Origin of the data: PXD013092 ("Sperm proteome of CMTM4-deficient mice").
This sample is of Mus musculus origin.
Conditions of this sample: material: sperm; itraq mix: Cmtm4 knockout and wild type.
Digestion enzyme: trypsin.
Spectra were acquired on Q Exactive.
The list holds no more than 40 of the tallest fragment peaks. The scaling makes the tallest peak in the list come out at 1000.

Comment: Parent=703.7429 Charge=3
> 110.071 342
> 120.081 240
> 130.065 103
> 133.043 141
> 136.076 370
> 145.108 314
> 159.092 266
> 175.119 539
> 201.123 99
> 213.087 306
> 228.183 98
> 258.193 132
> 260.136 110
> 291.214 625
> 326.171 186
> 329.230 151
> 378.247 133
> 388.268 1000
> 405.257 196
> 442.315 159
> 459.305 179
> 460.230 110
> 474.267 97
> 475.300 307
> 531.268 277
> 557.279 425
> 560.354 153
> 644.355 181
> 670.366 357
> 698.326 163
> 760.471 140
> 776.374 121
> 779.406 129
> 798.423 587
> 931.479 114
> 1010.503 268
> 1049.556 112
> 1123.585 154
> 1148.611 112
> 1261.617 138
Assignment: [iTRAQ4plex]-GNPSGIQPDLLISLTAPK[iTRAQ4plex]
Confidence in the match: 0.99
Also possible: none
PTMs: an iTRAQ 4-plex tag on the N-terminus and an iTRAQ 4-plex tag on K18; Formula: C89[13C]6H161N23[15N]2O28; Theoretical neutral mass: 2108.2085 Da; Share of listed intensity explained: 50%; Cleavages seen: 10 of 17; Protein match: NAD(P)H-hydrate epimerase (Naxe, Q8K4Z3); Position in protein: 222-239; Taxon: Mus musculus; Observed mass: 2108.207 Da; Residues whose order the peaks leave open: G1-G5, P8-D9, S13-L14
Marked peaks:
  291.214 y1
  388.268 y2
  459.305 y3
  560.354 y4
  760.471 y6
  557.279 b5
  670.366 b6
  798.423 b7
  1010.503 b9
  1123.585 b10
  201.123 internal IS
  213.087 internal PD
  326.171 internal PDL
  145.108 intact tag